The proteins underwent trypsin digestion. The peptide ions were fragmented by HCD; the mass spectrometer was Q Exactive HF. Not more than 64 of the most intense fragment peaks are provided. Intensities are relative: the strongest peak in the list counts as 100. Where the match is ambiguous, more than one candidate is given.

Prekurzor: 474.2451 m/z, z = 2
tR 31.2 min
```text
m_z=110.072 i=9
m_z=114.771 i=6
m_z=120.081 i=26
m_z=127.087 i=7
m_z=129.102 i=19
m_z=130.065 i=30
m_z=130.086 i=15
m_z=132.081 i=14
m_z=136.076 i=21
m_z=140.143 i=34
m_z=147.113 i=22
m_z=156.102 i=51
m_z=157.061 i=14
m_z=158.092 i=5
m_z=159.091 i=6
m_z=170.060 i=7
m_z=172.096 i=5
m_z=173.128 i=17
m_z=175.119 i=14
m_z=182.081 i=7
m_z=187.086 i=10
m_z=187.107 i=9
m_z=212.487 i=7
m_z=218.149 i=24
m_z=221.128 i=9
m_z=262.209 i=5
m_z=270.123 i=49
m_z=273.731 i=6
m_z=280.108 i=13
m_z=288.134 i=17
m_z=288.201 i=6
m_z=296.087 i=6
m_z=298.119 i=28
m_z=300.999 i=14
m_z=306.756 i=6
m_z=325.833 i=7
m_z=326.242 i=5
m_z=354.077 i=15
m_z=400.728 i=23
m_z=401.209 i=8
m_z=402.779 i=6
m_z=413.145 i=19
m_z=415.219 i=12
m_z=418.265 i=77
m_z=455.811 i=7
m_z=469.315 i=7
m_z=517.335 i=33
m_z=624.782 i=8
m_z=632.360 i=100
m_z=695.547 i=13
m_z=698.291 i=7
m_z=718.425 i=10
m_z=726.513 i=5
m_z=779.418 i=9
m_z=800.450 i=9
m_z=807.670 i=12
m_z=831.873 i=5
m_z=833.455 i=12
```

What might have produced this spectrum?
EWDVK(+72.02)AK
Probability correct: 90%

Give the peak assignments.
{"y_5": 632.360, "y_3": 418.265, "y_4": 517.335, "b_2-H2O": 298.119, "y_2": 218.149, "y_1": 147.113, "b_3-H2O": 413.145, "y_1-H2O": 129.102, "a_2": 288.134, "y_1-NH3": 130.086, "internal DVK(+72.02)": 415.219, "y_6-NH3^2": 401.209, "W immonium": 159.091}

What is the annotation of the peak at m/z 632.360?
The peak at m/z 632.360 comes from y_5, that is, the last 5 residues (DVKAK), charge 1+.